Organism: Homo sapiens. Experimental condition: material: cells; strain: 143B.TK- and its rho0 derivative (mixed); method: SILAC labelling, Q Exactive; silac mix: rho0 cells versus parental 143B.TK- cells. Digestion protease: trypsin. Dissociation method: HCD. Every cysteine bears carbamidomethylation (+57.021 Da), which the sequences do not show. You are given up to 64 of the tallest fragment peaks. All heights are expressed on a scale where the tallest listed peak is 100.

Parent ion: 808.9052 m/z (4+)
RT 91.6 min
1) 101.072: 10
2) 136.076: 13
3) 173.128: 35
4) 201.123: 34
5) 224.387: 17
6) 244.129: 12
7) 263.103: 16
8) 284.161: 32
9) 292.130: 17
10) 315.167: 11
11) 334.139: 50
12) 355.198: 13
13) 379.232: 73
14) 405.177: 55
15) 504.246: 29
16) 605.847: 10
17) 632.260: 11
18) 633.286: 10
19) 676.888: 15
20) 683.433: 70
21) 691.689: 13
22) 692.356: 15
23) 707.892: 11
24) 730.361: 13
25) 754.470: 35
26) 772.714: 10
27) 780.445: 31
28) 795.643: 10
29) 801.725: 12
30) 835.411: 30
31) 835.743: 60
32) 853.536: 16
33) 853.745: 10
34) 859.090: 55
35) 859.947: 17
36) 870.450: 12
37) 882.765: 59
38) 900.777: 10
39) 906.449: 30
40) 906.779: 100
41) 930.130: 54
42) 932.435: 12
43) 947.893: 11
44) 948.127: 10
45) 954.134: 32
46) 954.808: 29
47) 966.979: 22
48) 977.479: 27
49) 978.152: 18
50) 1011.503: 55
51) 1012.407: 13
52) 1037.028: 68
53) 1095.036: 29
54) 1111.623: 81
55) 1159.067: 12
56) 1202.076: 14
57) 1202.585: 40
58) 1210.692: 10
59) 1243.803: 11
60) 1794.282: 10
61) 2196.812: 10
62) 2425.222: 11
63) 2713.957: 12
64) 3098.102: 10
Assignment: VTTAAAAAATSQDPEQHLTELREPAPGTNQR as its M+1 isotope
Reliability: uncertain, 60%
Close rivals: VTTAAAAAATSQ[+0.9840]DPEQHLTELREPAPGTNQR (outside chance, 20%); VTTAAAAAATSQDPEQ[+0.9840]HLTELREPAPGTNQR (outside chance, 5%)
Source protein: COP9 signalosome complex subunit 7a (COPS7A, Q9UBW8)
Protein positions: 222-252
Taxon: Homo sapiens
Precursor neutral mass: 3231.592 Da (M+1 peak)
Interpreted peaks (best match): 101.072 -> imm. Q, 173.128 -> a_2, 201.123 -> b_2, 244.129 -> int(TAA), 284.161 -> b_3-H2O, 315.167 -> int(TAAA), 355.198 -> b_4-H2O, 691.689 -> y_18 3+, 772.714 -> y_20 3+, 801.725 -> y_21 3+, 835.411 -> y_22 3+, 835.743 -> y_22 3+ M+1, 859.090 -> y_23 3+, 859.947 -> y_15 2+, 882.765 -> y_24 3+, 906.449 -> y_25 3+, 906.779 -> y_25 3+ M+1, 930.130 -> y_26 3+, 977.479 -> y_28 3+, 1037.028 -> y_18 2+, 1202.076 -> y_21 2+, 1202.585 -> y_21 2+ M+1